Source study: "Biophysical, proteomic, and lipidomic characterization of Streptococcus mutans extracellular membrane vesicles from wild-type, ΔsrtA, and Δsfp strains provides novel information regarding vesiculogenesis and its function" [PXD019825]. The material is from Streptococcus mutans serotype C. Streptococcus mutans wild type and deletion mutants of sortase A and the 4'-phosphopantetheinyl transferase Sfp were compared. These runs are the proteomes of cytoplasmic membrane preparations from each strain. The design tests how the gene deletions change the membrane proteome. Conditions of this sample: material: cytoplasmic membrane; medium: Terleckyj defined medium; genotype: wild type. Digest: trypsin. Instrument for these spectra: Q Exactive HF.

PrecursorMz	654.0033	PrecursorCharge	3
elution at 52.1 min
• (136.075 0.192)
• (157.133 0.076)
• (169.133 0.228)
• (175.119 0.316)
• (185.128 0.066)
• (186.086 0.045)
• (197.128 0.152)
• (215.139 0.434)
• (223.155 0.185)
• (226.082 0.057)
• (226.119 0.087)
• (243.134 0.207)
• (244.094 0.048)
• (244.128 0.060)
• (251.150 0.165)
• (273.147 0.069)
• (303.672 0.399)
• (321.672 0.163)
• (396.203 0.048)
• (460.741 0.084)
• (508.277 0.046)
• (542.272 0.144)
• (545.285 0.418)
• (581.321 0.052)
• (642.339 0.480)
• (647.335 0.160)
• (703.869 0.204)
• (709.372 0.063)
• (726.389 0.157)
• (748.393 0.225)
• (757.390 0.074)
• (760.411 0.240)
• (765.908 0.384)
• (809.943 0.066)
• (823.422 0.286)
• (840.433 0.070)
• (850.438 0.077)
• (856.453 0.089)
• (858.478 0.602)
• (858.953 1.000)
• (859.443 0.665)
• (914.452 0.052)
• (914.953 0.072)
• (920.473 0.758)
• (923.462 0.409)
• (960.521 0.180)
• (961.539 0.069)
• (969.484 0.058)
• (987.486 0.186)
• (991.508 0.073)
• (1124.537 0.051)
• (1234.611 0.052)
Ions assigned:
y1 +R	175.119
y4 +FMK	581.321
y5 +Q	709.372
y6 +N	823.422
y7 +P	920.473
y7 2+	460.741
y8 +A	991.508
y10 +NE	1234.611
b2 +HL	251.150
b4 +YQ	542.272
b6 +LA	726.389
b7 +N	840.433
b8 +E	969.484
b3-H2O	396.203
a2	223.155
imm. Y	136.075
Proposed peptide: HLYQLANEAPNQFMKR (prob. 0.99)
Molecular formula: C87H134N26O24S
Monoisotopic mass: 1958.9785 Da
Precursor error: +4.9 ppm
Matched intensity: 26%
Cleavages seen: 10 of 15
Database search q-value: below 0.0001
Species: Streptococcus mutans
Precursor neutral mass: 1958.988 Da
Order taken from the database: H1-L2, Y3-Q4, L5-A6, F13-K15